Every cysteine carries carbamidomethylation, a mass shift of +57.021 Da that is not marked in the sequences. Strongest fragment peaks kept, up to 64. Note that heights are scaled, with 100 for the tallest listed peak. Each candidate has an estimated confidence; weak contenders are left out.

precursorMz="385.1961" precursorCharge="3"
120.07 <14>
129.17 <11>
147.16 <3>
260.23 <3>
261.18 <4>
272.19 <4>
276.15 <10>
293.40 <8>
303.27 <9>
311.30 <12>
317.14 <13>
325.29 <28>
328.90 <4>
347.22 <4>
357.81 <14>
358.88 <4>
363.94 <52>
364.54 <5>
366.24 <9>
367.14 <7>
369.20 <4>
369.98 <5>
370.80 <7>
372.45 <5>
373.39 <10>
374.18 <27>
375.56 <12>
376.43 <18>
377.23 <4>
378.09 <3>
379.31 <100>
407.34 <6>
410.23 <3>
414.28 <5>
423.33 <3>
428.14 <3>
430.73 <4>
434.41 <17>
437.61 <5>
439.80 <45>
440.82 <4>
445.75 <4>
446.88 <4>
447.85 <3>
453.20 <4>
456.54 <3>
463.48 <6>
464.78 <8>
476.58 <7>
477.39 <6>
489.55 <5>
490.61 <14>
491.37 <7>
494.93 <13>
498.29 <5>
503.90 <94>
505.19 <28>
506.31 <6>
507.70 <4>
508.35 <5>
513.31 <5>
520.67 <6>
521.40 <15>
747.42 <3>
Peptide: FKMPEM[+15.9949]NLK
Est. probability: 0.35
Other candidates: FKMPEM[+15.9949]NIK (confidence 0.35); FKM[+15.9949]PEMNLK (confidence 0.30)
Precursor neutral mass: 1152.566 Da
Peak identities (top candidate):
mz,ion
147.16,y(1)
260.23,y(2)
521.40,y(4)
261.18,y(4)(2+)
747.42,y(6)
439.80,y(7)(2+)
503.90,y(8)(2+)
276.15,b(2)
129.17,y(1)-H2O
374.18,y(3) or y(6)(2+)
120.07,imm. F

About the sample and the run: The sample under study is from Equus caballus. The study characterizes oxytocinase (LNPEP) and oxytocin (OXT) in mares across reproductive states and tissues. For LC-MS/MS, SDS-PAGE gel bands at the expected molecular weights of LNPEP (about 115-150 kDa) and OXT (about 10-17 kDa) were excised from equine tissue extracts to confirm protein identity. The digesting enzyme was trypsin. The instrument was Orbitrap Fusion. Expect fragment mass errors of up to 0.5 m/z.